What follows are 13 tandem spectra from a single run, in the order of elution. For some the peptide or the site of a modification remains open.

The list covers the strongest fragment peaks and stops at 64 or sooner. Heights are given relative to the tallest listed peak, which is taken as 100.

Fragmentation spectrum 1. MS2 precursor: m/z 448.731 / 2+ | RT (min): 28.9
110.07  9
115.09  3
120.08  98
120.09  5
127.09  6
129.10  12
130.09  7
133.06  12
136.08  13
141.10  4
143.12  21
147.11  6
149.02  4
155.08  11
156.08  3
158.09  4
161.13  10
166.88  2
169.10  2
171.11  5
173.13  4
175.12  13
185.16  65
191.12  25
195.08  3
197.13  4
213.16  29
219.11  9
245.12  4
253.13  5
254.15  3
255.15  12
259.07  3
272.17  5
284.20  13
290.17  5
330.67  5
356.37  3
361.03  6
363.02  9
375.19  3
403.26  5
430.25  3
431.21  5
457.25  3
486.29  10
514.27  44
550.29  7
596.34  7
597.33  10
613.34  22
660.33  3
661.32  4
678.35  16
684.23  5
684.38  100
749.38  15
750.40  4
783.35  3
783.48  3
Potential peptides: {"FAQM[+15.9949]LE[+14.0157]K": 0.75}
Interpreted peaks:
120.08	immonium F
191.12	a_2
678.35	y_5
749.38	y_6
129.10	y_1-H2O
486.29	y_4-CH4SO
219.11	b_2
550.29	y_4
130.09	y_1-NH3
147.11	y_1
403.26	y_3
290.17	y_2
330.67	y_5-H2O(2+)
661.32	y_5-NH3
375.19	y_6(2+)

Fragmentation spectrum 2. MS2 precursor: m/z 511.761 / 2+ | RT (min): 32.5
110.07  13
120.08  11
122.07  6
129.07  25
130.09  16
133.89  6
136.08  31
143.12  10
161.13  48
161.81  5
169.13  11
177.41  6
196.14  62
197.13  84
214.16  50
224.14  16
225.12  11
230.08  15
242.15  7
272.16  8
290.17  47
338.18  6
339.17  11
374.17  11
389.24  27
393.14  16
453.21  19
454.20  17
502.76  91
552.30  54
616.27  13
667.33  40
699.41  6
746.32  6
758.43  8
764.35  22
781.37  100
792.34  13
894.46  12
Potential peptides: {"QINDYVEK[+14.0157]": 0.70, "QINDYVE[+14.0157]K": 0.20}
Same sequence; the site is what is uncertain.
Interpreted peaks, assuming the first:
781.37	y_6
502.76	parent-H2O(2+)
552.30	y_4
214.16	a_2
161.13	y_1
290.17	y_2
667.33	y_5
136.08	immonium Y
389.24	y_3
764.35	y_6-NH3
453.21	b_4-H2O
454.20	b_4-NH3
393.14	NDY internal
224.14	b_2-H2O
230.08	ND internal
616.27	b_5-H2O
894.46	y_7
225.12	b_2-NH3
339.17	b_3-NH3
143.12	y_1-H2O
272.16	y_2-H2O
242.15	b_2
338.18	b_3-H2O

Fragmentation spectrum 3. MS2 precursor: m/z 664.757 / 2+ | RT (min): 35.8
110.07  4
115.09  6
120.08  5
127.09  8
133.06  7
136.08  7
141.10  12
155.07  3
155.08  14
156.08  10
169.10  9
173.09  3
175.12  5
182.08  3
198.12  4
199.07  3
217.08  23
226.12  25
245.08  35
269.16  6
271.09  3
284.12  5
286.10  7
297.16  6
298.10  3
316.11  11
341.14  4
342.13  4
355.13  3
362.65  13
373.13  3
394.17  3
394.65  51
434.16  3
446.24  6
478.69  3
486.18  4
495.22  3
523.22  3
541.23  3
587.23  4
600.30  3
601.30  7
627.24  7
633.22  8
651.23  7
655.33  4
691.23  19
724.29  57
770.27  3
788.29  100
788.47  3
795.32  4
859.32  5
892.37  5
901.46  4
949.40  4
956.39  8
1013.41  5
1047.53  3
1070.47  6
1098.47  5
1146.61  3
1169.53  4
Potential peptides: {"DEAGPAPPC[+57.0215]MM[+15.9949]H": 0.50, "DEAGPAPPC[+57.0215]M[+15.9949]MH": 0.50}
Same sequence; the site is what is uncertain.
Interpreted peaks, assuming the first:
788.29	y_6
724.29	y_6-CH4SO
394.65	y_6(2+)
245.08	b_2
226.12	AGP internal
217.08	a_2
691.23	y_5
155.08	GP internal
362.65	y_6-CH4SO(2+)
141.10	PA-CO internal
316.11	b_3
156.08	y_1
169.10	PA internal
127.09	GP-CO internal
956.39	y_8
633.22	PPC[+57.0215]MM[+15.9949] internal
627.24	y_5-CH4SO
297.16	AGPA internal
859.32	y_7
1013.41	y_9
949.40	y_9-CH4SO
795.32	y_7-CH4SO
110.07	immonium H
486.18	PPC[+57.0215]M internal
373.13	b_4
298.10	b_3-H2O
523.22	b_6-H2O
355.13	b_4-H2O
434.16	y_3
541.23	b_6
478.69	y_8(2+)

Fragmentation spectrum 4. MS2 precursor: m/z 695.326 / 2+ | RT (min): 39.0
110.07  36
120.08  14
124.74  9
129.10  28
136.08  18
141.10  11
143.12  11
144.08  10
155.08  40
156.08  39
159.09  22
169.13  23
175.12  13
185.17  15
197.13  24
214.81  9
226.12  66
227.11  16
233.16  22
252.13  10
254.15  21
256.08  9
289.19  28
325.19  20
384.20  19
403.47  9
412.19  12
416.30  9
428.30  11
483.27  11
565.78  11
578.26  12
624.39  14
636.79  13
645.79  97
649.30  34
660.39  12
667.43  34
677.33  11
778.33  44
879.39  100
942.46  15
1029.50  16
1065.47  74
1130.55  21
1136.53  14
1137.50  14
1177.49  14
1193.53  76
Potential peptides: {"VPGAWTEAC[+57.0215]EQK[+14.0157]": 0.45, "VPGAWTEAC[+57.0215]E[+14.0157]QK": 0.30}
Same sequence; the site is what is uncertain.
Interpreted peaks, assuming the first:
879.39	y_7
645.79	y_11(2+)
1193.53	y_10
1065.47	y_8
226.12	PGA internal
778.33	y_6
155.08	PG internal
649.30	y_5
289.19	y_2
197.13	b_2
169.13	a_2
159.09	immonium W
254.15	b_3
325.19	b_4
636.79	y_11-H2O(2+)
578.26	y_4
143.12	y_1-H2O

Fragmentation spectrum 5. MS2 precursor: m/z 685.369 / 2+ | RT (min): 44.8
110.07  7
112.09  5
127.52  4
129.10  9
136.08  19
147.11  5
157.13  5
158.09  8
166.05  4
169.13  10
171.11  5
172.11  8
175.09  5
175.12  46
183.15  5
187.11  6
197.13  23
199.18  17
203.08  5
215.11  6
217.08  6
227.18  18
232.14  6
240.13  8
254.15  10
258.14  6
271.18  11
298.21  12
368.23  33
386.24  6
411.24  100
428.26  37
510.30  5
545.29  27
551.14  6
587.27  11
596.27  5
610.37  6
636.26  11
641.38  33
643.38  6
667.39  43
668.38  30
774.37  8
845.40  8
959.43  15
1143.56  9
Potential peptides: {"LIAINANDPE[+14.0157]ASK": 0.85}
Mods: methylation on E10
Intensity explained: 19%
Interpreted peaks:
545.29	y_5
227.18	b_2
199.18	a_2
959.43	y_9
298.21	b_3
129.10	y_1-H2O
1143.56	y_11
845.40	y_8
774.37	y_7
147.11	y_1

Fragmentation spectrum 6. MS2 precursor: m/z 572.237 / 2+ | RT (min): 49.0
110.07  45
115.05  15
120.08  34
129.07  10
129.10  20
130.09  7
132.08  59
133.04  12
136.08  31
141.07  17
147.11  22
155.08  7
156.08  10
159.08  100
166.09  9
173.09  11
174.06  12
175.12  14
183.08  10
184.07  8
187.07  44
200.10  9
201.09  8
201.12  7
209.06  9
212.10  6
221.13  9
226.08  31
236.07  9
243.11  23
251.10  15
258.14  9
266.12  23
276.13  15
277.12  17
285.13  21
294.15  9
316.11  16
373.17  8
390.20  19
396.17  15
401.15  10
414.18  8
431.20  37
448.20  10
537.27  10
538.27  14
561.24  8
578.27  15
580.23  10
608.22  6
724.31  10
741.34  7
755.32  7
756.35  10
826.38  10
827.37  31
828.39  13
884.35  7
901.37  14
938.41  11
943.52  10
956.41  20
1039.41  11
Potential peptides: {"NQC[+57.0215]YFHQF": 0.99}
Mods: carbamidomethylation on C3
Intensity explained: 31%
Termini: one end was not made by the enzyme
Interpreted peaks:
110.07	immonium H
431.20	y_3
120.08	immonium F
226.08	b_2-NH3
136.08	immonium Y
243.11	b_2
277.12	y_2-NH3
578.27	y_4
276.13	y_2-H2O
901.37	y_6
133.04	immonium C(cam)
448.20	YFH internal
724.31	y_5-NH3
294.15	y_2
166.09	y_1
561.24	y_4-NH3
741.34	y_5
884.35	y_6-NH3

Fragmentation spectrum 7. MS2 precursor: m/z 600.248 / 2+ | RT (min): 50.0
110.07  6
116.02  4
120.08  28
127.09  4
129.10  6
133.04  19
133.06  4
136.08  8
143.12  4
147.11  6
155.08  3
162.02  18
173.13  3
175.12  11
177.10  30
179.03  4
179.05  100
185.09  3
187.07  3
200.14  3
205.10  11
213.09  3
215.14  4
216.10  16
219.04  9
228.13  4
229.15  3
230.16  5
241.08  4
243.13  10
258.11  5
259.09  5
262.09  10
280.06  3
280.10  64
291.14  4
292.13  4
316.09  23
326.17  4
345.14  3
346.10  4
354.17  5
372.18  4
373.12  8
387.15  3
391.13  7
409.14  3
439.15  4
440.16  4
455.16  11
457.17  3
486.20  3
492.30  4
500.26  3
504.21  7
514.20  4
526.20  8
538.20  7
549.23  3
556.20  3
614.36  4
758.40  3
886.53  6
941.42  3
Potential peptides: {"GFSQEELETC[+57.0215]": 0.99}
Mods: carbamidomethylation on C10
Intensity explained: 60%
Termini: one end was not made by the enzyme
Interpreted peaks:
179.05	y_1
280.10	y_2
177.10	a_2
120.08	immonium F
133.04	immonium C(cam)
216.10	SQ internal
205.10	b_2
243.13	EL internal
262.09	y_2-H2O
391.13	y_3-H2O
504.21	y_4-H2O
354.17	EEL-H2O internal
259.09	EE internal
258.11	QE internal
372.18	EEL internal
241.08	EE-H2O internal
292.13	b_3
215.14	EL-CO internal
345.14	SQE internal
387.15	QEE internal
409.14	y_3
549.23	b_5

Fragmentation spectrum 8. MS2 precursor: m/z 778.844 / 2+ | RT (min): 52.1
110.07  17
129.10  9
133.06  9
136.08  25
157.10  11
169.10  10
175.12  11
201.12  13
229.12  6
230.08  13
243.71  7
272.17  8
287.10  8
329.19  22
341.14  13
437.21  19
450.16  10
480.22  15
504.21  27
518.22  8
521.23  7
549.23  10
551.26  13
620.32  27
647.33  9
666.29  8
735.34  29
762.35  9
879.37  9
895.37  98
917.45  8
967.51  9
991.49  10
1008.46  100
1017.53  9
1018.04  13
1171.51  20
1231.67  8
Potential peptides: {"VGDNYLC[+57.0215]DYQGPR": 0.99}
Mods: carbamidomethylation on C7
Intensity explained: 61%
Termini: one end was not made by the enzyme
Interpreted peaks:
1008.46	y_8
895.37	y_7
735.34	y_6
620.32	y_5
136.08	immonium Y
329.19	y_3
1171.51	y_9
230.08	DN internal
157.10	b_2
175.12	y_1
549.23	b_5
450.16	GDNY internal
129.10	a_2
287.10	GDN internal
272.17	y_2

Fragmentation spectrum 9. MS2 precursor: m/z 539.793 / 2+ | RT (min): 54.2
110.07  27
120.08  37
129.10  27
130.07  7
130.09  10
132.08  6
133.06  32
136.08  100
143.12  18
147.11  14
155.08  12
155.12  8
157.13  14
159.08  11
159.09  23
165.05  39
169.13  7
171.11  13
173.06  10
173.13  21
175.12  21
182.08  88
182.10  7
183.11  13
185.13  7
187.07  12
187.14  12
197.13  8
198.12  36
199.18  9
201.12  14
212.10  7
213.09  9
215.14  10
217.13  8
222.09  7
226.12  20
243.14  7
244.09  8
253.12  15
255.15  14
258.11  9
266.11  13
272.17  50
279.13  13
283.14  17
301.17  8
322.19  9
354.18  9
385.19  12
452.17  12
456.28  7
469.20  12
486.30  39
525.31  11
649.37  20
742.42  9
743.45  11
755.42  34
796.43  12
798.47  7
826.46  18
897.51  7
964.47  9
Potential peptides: {"KVDIIADAAY": 0.65}
Interpreted peaks:
136.08	immonium Y
182.08	y_1
755.42	b_7
826.46	b_8
253.12	y_2
258.11	ADA internal
456.28	b_4
897.51	b_9
798.47	a_8

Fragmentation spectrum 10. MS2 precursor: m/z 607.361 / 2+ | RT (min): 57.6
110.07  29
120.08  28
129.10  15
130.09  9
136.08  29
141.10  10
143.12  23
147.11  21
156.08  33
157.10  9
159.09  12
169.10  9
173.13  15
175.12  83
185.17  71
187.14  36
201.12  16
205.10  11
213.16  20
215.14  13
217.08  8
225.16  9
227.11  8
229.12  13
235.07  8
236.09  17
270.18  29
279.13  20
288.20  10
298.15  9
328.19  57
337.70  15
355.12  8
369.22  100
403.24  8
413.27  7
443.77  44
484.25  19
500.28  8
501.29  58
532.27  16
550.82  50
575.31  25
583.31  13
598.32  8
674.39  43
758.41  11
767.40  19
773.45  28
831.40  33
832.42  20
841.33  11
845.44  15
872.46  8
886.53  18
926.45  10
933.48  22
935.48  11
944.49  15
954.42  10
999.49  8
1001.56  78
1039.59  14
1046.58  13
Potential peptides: {"IVDLVK[+14.0157]ELDR": 0.85}
Mods: methylation on K6
Intensity explained: 43%
Interpreted peaks:
175.12	y_1
1001.56	y_8
185.17	a_2
501.29	y_8(2+)
328.19	b_3
550.82	y_9(2+)
443.77	y_7(2+)
674.39	y_5
773.45	y_6
213.16	b_2
886.53	y_7
532.27	y_4
201.12	DL-CO internal
337.70	y_5(2+)
229.12	DL internal
403.24	y_3

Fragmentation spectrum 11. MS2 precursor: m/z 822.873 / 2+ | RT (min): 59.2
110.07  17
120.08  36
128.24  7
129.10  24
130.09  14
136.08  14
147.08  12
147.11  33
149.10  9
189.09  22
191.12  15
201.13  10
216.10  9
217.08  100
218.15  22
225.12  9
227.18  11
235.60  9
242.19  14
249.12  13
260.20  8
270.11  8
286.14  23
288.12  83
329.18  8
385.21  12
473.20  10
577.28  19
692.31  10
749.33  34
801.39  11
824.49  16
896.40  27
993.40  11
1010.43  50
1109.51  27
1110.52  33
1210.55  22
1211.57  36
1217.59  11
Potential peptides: {"SEAFTVNFGDTEEAK": 0.99}
Mods: none
Intensity explained: 67%
Termini: one end was not made by the enzyme
Interpreted peaks:
217.08	b_2
288.12	b_3
1010.43	y_9
120.08	immonium F
749.33	b_7
147.11	y_1
896.40	b_8
1109.51	y_10
129.10	y_1-H2O
189.09	a_2
218.15	y_2
1210.55	y_11
577.28	y_5
130.09	y_1-NH3
249.12	FT internal
993.40	y_9-NH3
201.13	y_2-NH3
692.31	y_6
270.11	b_3-H2O
329.18	y_3-H2O

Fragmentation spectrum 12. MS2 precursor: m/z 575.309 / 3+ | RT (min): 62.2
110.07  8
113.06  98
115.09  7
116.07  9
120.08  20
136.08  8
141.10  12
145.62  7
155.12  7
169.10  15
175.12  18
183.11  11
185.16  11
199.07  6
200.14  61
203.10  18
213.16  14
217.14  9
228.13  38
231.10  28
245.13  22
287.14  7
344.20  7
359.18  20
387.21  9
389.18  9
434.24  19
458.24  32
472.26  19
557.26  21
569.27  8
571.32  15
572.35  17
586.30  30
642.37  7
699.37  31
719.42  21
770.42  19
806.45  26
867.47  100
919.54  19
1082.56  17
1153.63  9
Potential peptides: {"NIMLVASQPALQGPER": 0.99}
Mods: none
Intensity explained: 59%
Termini: one end was not made by the enzyme
Interpreted peaks:
867.47	y_8
200.14	a_2
228.13	b_2
458.24	y_4
699.37	y_6
586.30	y_5
245.13	IM internal
359.18	b_3
770.42	y_7
434.24	y_8(2+)
472.26	b_4
175.12	y_1
1082.56	y_10
571.32	b_5
169.10	PA internal
213.16	LV internal
141.10	PA-CO internal
185.16	LV-CO internal
217.14	IM-CO internal
569.27	y_5-NH3
642.37	b_6
287.14	y_2-NH3

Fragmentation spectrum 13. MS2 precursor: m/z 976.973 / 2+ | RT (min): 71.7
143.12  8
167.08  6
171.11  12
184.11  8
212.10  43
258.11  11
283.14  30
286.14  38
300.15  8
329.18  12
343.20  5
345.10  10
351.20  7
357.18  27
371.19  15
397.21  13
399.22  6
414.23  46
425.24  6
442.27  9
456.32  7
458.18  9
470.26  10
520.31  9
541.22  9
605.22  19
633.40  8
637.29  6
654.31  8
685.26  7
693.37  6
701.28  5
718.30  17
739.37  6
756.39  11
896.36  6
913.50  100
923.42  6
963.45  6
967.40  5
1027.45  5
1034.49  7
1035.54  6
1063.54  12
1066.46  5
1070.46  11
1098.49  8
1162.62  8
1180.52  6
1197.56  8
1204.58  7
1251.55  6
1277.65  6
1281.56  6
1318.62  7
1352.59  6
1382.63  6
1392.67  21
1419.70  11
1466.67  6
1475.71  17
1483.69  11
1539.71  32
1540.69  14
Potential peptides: {"VADALTNAVAHVDDM[+15.9949]PNAL": 0.99}
Mods: oxidation on M15
Intensity explained: 50%
Termini: one end was not made by the enzyme
Interpreted peaks:
414.23	y_4
286.14	b_3
1539.71	b_15
283.14	PNA internal
357.18	b_4
1392.67	b_14
1475.71	b_15-CH4SO
371.19	ADAL internal
397.21	y_4-NH3
329.18	a_4
171.11	b_2
1483.69	y_14
258.11	ADA internal
756.39	b_8
470.26	b_5
442.27	a_5
1197.56	y_11
1162.62	b_12
300.15	y_3-NH3
1098.49	y_10
143.12	a_2
1034.49	y_10-CH4SO
1382.63	y_13
963.45	y_9-CH4SO
1277.65	b_13
1180.52	y_11-NH3
1466.67	y_14-NH3
1251.55	y_12-NH3
1027.45	y_9

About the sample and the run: Sample source (organism): Homo sapiens. Kidney biopsies from children and adults with idiopathic nephrotic syndrome, classified as minimal change disease or focal segmental glomerulosclerosis across three age groups, were laser-microdissected into glomeruli and tubulointerstitium and analysed by label-free proteomics. The aim was to find proteomic patterns related to histological pattern and age. Sample details: material: laser-microdissected kidney biopsy tissue (FFPE); clinical group: idiopathic nephrotic syndrome. Protein cleavage by trypsin. Precursors were fragmented using HCD; instrument: Orbitrap Exploris 480.